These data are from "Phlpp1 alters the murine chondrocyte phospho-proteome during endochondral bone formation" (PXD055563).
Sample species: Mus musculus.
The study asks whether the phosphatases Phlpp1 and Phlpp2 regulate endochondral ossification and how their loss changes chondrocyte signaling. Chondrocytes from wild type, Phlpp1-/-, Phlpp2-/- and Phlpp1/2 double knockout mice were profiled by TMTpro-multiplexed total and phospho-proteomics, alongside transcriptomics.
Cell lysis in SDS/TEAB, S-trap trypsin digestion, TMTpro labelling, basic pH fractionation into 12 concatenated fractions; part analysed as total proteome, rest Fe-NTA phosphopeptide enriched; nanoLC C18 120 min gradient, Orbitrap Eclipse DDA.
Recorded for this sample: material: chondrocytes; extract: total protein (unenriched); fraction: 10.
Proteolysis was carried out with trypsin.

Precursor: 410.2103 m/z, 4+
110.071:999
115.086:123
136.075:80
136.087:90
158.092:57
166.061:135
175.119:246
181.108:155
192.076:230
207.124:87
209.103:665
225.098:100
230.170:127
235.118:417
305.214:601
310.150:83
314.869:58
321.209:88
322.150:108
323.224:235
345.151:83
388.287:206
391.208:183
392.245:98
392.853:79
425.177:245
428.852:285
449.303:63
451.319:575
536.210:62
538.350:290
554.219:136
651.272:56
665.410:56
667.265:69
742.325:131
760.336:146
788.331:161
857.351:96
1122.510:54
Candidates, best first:
1. AHTDEPHSPQSK[TMTpro], secure
Formula: C63[13C]7H109N19[15N]2O24 | Bond coverage: 8 of 11
Peak identities: immonium H (110.071); b_2 (209.103); whole tag (305.214); y_1 (451.319); internal PH (235.118); y_2 (538.350); b_4 (425.177); b_7 (788.331); a_2 (181.108); a_7 (760.336); b_5 (554.219); internal PHS (322.150); internal HS (225.098); b_8-H2O (857.351); internal PH-CO (207.124); b_3 (310.150); b_5-H2O (536.210); b_6 (651.272)